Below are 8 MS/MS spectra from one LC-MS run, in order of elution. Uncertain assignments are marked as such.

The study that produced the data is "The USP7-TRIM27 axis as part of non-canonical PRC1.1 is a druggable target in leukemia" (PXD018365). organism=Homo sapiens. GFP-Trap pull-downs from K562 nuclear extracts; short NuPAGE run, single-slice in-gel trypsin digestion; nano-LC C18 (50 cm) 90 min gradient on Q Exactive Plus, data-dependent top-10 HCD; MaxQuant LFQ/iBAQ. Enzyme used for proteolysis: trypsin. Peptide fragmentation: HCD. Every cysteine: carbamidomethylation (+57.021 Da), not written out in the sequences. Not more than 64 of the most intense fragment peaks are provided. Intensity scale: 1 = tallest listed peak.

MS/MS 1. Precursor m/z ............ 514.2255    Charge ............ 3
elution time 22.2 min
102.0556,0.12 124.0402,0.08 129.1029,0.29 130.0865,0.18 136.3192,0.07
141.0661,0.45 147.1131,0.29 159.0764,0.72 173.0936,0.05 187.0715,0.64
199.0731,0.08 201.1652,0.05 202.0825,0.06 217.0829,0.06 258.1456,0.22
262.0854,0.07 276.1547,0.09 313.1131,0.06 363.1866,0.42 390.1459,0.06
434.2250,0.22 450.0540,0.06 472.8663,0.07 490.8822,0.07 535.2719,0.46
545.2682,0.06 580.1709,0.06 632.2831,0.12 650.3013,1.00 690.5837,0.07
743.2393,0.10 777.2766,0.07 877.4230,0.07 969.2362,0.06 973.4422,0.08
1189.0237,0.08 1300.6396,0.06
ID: GESNQM[Oxidation]NLDTASEK at M+1
Estimated probability: 98%
Explained intensity: 78%; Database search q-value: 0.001
Fragment matches: 147.1131 -> y1+; 276.1547 -> y2+; 363.1866 -> y3+; 434.2250 -> y4+; 535.2719 -> y5+; 650.3013 -> y6+; 877.4230 -> y8+; 187.0715 -> b2+; 777.2766 -> b7+; 129.1029 -> y1-H2O+; 130.0865 -> y1-NH3+; 258.1456 -> y2-H2O+; 173.0936 -> y3-H2O++; 632.2831 -> y6-H2O+; 159.0764 -> a2+; 199.0731 -> internal-ES-H2O; 202.0825 -> internal-SN; 217.0829 -> internal-ES; 262.0854 -> internal-M[Oxidation]N; 390.1459 -> internal-NQM[Oxidation]; 102.0556 -> immonium E

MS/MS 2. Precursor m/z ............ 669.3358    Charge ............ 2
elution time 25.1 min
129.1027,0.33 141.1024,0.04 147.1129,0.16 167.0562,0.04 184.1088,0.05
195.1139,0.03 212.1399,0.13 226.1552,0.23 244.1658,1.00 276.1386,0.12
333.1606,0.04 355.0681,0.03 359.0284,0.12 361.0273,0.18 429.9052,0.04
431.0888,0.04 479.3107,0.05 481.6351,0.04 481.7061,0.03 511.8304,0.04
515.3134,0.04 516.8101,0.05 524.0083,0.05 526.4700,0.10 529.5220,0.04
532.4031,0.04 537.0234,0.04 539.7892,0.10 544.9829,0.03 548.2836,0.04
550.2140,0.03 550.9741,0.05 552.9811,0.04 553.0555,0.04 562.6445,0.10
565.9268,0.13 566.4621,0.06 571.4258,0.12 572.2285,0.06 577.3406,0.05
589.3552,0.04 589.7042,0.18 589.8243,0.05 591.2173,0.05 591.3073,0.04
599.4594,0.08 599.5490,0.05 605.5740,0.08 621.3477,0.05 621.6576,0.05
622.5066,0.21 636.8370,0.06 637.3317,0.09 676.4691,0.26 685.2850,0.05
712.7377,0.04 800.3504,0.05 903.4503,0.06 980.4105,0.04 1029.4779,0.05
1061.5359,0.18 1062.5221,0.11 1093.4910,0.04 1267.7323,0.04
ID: M[Oxidation]KGTCVEGTIPK at M+1
Estimated probability: 99%
Explained intensity: 42%; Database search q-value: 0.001
Fragment matches: 147.1129 -> y1+; 244.1658 -> y2+; 515.3134 -> y5+; 903.4503 -> y8+; 1061.5359 -> y10+; 276.1386 -> b2+; 333.1606 -> b3+; 980.4105 -> b9+; 1093.4910 -> b10+; 129.1027 -> y1-H2O+; 226.1552 -> y2-H2O+; 212.1399 -> b2-CH4SO+; 481.7061 -> b9-H2O++; 636.8370 -> p-CH4SO++

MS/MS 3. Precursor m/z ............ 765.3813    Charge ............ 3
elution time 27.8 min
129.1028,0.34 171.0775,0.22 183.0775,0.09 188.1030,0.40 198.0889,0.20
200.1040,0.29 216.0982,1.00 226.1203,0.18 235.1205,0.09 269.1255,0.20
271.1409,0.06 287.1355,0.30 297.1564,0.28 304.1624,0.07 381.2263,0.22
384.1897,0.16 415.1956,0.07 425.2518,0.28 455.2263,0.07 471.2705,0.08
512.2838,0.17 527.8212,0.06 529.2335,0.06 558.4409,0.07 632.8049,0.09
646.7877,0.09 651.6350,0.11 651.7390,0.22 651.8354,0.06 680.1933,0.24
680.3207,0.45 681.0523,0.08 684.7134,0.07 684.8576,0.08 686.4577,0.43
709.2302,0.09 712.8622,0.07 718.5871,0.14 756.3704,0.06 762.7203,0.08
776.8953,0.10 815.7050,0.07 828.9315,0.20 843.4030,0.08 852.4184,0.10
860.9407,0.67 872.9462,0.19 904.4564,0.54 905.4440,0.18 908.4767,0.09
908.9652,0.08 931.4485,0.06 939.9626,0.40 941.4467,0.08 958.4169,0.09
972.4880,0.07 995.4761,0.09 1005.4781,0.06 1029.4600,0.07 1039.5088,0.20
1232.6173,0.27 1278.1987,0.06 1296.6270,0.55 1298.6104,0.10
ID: NTAQASPAGAKPGIADSVM[Oxidation]EPHK at M+1
Estimated probability: 99%
Explained intensity: 62%; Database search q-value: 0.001
Fragment matches: 381.2263 -> y3+; 756.3704 -> y6+; 843.4030 -> y7+; 958.4169 -> y8+; 1029.4600 -> y9+; 1296.6270 -> y12+; 712.8622 -> y13++; 776.8953 -> y15++; 860.9407 -> y17++; 904.4564 -> y18++; 939.9626 -> y19++; 1039.5088 -> y21++; 216.0982 -> b2+; 287.1355 -> b3+; 415.1956 -> b4+; 1005.4781 -> b21++; 129.1028 -> y1-H2O+; 852.4184 -> y17-NH3++; 931.4485 -> y19-NH3++; 995.4761 -> y20-NH3++; 198.0889 -> b2-H2O+; 269.1255 -> b3-H2O+; 188.1030 -> a2+; 200.1040 -> internal-AQ; 226.1203 -> internal-PAG; 235.1205 -> internal-PH; 271.1409 -> internal-AQA; 297.1564 -> internal-PAGA; 384.1897 -> internal-QASP; 425.2518 -> internal-PAGAK

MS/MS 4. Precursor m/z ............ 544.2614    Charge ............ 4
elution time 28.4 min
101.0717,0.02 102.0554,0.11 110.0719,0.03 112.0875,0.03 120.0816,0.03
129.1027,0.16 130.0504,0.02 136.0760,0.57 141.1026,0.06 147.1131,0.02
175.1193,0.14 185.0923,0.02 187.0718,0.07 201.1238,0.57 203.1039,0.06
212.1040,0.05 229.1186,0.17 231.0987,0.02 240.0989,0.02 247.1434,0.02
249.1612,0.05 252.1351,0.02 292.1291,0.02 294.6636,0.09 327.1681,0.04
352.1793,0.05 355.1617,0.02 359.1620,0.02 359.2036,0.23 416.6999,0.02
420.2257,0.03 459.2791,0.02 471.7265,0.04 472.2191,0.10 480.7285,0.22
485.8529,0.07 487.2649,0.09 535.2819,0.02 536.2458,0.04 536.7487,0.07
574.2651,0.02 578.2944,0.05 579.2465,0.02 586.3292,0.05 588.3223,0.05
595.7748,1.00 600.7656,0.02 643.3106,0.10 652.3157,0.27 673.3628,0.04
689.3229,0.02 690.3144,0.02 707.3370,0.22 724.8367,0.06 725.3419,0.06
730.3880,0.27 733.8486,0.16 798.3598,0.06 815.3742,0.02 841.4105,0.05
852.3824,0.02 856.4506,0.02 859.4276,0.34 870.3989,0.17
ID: KYQTGEYLTEQEDEQRR at M+1
Estimated probability: 99%
Explained intensity: 60%; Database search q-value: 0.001
Fragment matches: 175.1193 -> y1+; 459.2791 -> y3+; 588.3223 -> y4+; 294.6636 -> y4++; 352.1793 -> y5++; 416.6999 -> y6++; 480.7285 -> y7++; 595.7748 -> y9++; 652.3157 -> y10++; 733.8486 -> y11++; 420.2257 -> b3+; 578.2944 -> b5+; 707.3370 -> b6+; 870.3989 -> b7+; 471.7265 -> y7-H2O++; 472.2191 -> y7-NH3++; 536.2458 -> y8-H2O++; 643.3106 -> y10-H2O++; 724.8367 -> y11-H2O++; 725.3419 -> y11-NH3++; 252.1351 -> b4-H2O++; 689.3229 -> b6-H2O+; 690.3144 -> b6-NH3+; 852.3824 -> b7-H2O+; 187.0718 -> internal-GE; 203.1039 -> internal-TE-CO; 231.0987 -> internal-TE; 292.1291 -> internal-YQ; 101.0717 -> immonium Q; 102.0554 -> immonium E; 112.0875 -> immonium R-NH3; 136.0760 -> immonium Y; 536.7487 -> y8-H2O++ 13C

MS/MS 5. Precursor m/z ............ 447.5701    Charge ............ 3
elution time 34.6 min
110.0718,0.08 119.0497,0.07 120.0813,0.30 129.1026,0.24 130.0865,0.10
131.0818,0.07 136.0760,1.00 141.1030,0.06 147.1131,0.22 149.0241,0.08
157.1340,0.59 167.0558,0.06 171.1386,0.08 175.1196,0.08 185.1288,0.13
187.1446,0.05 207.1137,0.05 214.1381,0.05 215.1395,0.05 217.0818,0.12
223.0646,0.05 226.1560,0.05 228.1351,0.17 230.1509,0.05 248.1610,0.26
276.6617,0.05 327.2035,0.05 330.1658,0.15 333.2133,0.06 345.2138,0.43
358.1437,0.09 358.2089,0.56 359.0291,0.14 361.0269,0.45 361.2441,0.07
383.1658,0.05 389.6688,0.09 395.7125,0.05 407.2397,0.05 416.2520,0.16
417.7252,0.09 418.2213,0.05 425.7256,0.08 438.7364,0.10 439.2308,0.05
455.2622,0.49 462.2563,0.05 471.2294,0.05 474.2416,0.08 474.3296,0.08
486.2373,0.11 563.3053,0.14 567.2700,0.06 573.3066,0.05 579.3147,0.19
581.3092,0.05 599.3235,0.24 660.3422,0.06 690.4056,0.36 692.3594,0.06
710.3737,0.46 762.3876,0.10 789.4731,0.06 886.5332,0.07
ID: KPMELYYAPTK
Estimated probability: 99%
Explained intensity: 35%; Cleavage: one end was not made by the enzyme
Fragment matches: 147.1131 -> y1+; 248.1610 -> y2+; 345.2138 -> y3+; 416.2520 -> y4+; 579.3147 -> y5+; 226.1560 -> b2+; 486.2373 -> b4+; 599.3235 -> b5+; 762.3876 -> b6+; 129.1026 -> y1-H2O+; 130.0865 -> y1-NH3+; 230.1509 -> y2-H2O+; 327.2035 -> y3-H2O+; 581.3092 -> b5-H2O+; 358.1437 -> internal-PME; 471.2294 -> internal-PMEL; 136.0760 -> immonium Y

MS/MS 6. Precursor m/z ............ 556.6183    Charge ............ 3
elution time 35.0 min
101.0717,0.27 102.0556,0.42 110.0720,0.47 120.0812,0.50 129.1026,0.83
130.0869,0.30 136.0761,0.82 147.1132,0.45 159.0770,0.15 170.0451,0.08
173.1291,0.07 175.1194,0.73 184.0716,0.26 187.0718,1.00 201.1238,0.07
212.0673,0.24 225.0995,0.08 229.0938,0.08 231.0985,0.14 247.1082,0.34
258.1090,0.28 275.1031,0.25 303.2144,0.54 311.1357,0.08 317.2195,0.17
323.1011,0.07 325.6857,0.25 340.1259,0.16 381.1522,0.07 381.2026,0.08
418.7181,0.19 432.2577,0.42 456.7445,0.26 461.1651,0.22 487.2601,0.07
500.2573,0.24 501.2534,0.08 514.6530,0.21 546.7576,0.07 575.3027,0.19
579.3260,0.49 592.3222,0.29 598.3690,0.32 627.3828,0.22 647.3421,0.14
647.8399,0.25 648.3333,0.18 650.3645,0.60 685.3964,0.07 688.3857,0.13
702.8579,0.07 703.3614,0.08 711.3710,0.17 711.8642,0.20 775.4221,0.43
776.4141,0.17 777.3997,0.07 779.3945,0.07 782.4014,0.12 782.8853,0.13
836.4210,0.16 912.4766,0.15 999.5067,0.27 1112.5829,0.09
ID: NNQQALSHSIEEGLK
Estimated probability: 99%
Explained intensity: 39%; Cleavage: one end was not made by the enzyme
Fragment matches: 147.1132 -> y1+; 317.2195 -> y3+; 575.3027 -> y5+; 688.3857 -> y6+; 775.4221 -> y7+; 912.4766 -> y8+; 456.7445 -> y8++; 999.5067 -> y9+; 500.2573 -> y9++; 1112.5829 -> y10+; 592.3222 -> y11++; 777.3997 -> y14++; 229.0938 -> b2+; 129.1026 -> y1-H2O+; 130.0869 -> y1-NH3+; 647.3421 -> y12-H2O++; 647.8399 -> y12-NH3++; 711.3710 -> y13-H2O++; 711.8642 -> y13-NH3++; 212.0673 -> b2-NH3+; 340.1259 -> b3-NH3+; 101.0717 -> immonium Q; 102.0556 -> immonium E; 110.0720 -> immonium H

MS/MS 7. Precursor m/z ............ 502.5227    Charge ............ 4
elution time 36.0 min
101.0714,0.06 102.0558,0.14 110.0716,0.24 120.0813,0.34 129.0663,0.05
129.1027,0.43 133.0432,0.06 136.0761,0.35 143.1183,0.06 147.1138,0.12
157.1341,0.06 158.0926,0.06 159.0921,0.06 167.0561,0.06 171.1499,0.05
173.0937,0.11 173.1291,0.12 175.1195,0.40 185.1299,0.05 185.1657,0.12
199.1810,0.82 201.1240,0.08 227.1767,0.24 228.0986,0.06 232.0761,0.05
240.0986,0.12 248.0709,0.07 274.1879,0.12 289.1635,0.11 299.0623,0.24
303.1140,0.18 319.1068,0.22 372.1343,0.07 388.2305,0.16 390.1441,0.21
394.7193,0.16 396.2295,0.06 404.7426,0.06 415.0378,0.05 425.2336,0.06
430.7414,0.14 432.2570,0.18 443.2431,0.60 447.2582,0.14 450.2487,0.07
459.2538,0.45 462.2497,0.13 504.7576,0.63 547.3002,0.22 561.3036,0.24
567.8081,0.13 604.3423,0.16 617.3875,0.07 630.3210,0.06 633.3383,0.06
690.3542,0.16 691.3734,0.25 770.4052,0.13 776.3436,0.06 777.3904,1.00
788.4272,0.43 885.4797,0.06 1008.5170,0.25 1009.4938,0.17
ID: HRPLLSSCGLPPSTASAVR at M+1
Estimated probability: 99%
Explained intensity: 33%; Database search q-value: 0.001
Fragment matches: 175.1195 -> y1+; 274.1879 -> y2+; 432.2570 -> y4+; 604.3423 -> y6+; 691.3734 -> y7+; 788.4272 -> y8+; 394.7193 -> y8++; 885.4797 -> y9+; 443.2431 -> y9++; 617.3875 -> b5+; 396.2295 -> b7++; 1008.5170 -> b9+; 504.7576 -> b9++; 561.3036 -> b10++; 158.0926 -> y1-NH3+; 110.0716 -> immonium H; 133.0432 -> immonium C(cam)

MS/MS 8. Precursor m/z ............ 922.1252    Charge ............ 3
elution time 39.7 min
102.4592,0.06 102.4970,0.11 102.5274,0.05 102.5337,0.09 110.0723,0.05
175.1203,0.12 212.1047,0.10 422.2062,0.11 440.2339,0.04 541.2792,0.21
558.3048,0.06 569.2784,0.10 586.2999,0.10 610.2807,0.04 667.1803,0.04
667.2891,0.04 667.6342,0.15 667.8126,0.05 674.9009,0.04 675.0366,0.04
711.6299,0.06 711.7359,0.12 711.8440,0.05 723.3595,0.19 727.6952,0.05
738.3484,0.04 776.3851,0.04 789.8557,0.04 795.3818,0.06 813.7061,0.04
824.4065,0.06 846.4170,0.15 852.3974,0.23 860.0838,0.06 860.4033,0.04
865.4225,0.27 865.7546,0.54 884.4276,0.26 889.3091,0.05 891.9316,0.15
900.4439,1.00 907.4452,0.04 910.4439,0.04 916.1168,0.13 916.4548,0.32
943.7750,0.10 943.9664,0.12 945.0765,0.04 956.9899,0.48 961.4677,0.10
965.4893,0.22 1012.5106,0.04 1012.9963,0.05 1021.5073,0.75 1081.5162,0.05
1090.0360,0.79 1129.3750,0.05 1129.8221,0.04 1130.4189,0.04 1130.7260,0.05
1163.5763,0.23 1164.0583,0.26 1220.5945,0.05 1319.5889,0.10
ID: RWQLSVATEQPELEGPREGYGGFR at M+2
Estimated probability: 40%
Next best: RWQ[Deamidated]LSVATEQPELEGPREGYGGFR at M+1 (15%); another sequence or form (45%)
The 1 Da shift has two readings: isotope or deamidation.
Fragment matches (top candidate): 175.1203 -> y1+; 846.4170 -> y15++; 961.4677 -> y17++; 1090.0360 -> y20++; 1021.5073 -> y9-NH3+; 1081.5162 -> y20-NH3++